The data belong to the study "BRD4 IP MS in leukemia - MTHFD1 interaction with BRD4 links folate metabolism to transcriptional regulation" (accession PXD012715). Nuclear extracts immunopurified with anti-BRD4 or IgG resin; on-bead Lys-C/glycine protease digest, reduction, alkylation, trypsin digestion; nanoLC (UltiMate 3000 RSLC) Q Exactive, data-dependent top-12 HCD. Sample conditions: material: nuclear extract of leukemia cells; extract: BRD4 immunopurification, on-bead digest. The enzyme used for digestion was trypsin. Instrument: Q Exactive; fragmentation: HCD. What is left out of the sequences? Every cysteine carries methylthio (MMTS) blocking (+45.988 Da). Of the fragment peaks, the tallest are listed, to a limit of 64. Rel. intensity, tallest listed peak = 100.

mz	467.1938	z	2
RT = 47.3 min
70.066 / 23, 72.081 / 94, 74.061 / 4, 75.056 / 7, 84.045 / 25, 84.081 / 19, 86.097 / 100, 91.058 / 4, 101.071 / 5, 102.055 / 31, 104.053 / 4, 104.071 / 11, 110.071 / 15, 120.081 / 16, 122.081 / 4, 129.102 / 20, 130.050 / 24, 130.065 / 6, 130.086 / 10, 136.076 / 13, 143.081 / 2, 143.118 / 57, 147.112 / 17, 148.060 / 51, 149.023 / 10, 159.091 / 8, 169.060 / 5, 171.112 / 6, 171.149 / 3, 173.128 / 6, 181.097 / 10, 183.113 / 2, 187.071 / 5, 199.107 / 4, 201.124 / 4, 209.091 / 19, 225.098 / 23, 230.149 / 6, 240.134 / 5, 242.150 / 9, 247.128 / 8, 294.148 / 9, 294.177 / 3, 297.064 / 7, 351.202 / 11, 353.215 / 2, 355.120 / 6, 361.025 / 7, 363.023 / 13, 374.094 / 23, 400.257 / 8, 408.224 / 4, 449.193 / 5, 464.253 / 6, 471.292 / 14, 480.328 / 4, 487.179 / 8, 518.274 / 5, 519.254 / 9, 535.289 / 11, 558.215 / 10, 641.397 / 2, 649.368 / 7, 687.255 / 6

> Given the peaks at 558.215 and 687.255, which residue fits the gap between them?
The step is 129.040; glutamate (E) has residue mass 129.043 and matches it.

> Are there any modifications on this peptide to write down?
None to report.

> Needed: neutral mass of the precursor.
It comes to 932.373 Da, via (m/z − 1.00728) × 2.

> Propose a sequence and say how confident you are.
#1 SHCIAEVE, 98%

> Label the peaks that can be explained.
86.097 imm. L/I, 72.081 imm. V, 148.060 y1+, 102.055 imm. E, 84.045 imm. E-H2O, 130.050 y1-H2O+, 374.094 b3+, 225.098 b2+, 110.071 imm. H, 558.215 b5+, 487.179 b4+, 247.128 y2+, 687.255 b6+

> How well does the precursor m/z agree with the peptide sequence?
Expected m/z 467.1939; deviation -0.2 ppm.